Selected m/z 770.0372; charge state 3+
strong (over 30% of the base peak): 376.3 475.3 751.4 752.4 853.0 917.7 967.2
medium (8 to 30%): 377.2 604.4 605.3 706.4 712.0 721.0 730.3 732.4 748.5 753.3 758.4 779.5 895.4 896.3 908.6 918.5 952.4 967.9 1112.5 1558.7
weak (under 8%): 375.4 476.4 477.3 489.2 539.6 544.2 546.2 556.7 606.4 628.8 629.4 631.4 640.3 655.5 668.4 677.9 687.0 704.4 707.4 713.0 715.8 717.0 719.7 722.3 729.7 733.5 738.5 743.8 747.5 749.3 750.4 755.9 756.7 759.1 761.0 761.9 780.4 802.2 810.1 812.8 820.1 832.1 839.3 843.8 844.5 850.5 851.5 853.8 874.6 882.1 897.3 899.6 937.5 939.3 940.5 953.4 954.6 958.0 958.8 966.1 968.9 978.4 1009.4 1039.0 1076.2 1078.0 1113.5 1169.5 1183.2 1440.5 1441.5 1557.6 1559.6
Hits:
* [TMT6plex]-GPC[Carbamidomethyl]STYGC[Carbamidomethyl]GSDSVFEVK[TMT6plex], 99%
Mods: a TMT 6/10/11-plex tag on the N-terminus, carbamidomethylation on C3, carbamidomethylation on C8 and a TMT 6/10/11-plex tag on K17
Theoretical neutral mass: 2307.0917 Da
Error: -0.8 ppm
Share of listed intensity explained: 63%
Cleavages seen: 14 of 16
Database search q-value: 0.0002
Taxon: Homo sapiens
Measured neutral mass: 2307.090 Da
Residues the ladder does not order: G1-C3
Explained peaks:
376.3	y1
377.2	y1 M+1
475.3	y2
476.4	y2 M+1
544.2	b3
556.7	b8++
604.4	y3
605.3	y3 M+1
628.8	b10++
631.4	b4
721.0	b12-H2O++
732.4	b5
751.4	y4
752.4	y4 M+1
779.5	b13++
850.5	y5
853.0	b14++
895.4	b6
896.3	b6 M+1
908.6	b15-H2O++
917.7	b15++
937.5	y6
952.4	b7
953.4	b7 M+1
967.2	b16++
1112.5	b8
1113.5	b8 M+1
1169.5	b9
1557.6	b13

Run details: The material is from Homo sapiens. For digestion, trypsin was used. The spectra come from Orbitrap Fusion, and fragmentation was by CID. Fragment tolerance: 0.5 m/z.